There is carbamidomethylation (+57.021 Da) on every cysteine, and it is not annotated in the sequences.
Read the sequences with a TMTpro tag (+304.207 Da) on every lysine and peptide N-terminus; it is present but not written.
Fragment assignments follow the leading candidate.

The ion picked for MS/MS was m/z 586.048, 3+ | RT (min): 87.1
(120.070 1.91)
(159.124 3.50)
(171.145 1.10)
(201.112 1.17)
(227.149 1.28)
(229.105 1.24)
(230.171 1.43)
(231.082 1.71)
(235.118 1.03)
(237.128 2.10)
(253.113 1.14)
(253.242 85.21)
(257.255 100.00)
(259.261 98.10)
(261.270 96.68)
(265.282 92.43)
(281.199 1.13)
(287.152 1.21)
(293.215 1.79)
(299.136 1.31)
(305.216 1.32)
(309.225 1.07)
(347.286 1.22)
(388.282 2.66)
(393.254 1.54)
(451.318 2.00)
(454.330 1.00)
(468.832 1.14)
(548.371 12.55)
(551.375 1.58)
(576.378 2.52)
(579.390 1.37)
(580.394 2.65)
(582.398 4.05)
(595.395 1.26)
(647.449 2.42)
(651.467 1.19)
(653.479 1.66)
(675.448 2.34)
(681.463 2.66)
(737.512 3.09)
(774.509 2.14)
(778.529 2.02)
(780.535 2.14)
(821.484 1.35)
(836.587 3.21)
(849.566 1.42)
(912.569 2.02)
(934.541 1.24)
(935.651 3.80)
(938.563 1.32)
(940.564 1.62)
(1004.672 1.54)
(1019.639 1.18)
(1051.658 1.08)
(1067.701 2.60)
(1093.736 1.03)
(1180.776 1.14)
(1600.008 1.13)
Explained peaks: 451.318 [y1], 548.371 [y2], 821.484 [y4], 737.512 [b1], 836.587 [b2], 935.651 [b3], 305.216 [intact tag]
Possible identities:
1. KVVCIPK [90%]
Modifications: only the fixed ones
Matched intensity: 5%
Bond coverage: 5 of 6
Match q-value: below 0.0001
Observed mass: 1755.122 Da
Order not shown by the fragments: C4-I5

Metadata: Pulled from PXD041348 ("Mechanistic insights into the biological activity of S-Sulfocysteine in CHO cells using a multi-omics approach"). Material from Cricetulus griseus was analysed. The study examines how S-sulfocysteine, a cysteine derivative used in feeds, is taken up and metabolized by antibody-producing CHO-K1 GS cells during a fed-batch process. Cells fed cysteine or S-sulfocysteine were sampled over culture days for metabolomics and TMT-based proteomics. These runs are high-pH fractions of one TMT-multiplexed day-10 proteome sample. Experimental condition: run type: fraction series; strain: CHO-K1 GS; material: cells; extract: tryptic peptides, high pH reversed-phase fraction; fraction: fraction 4. Proteins were cut into peptides with trypsin. MS/MS acquired on timsTOF Pro.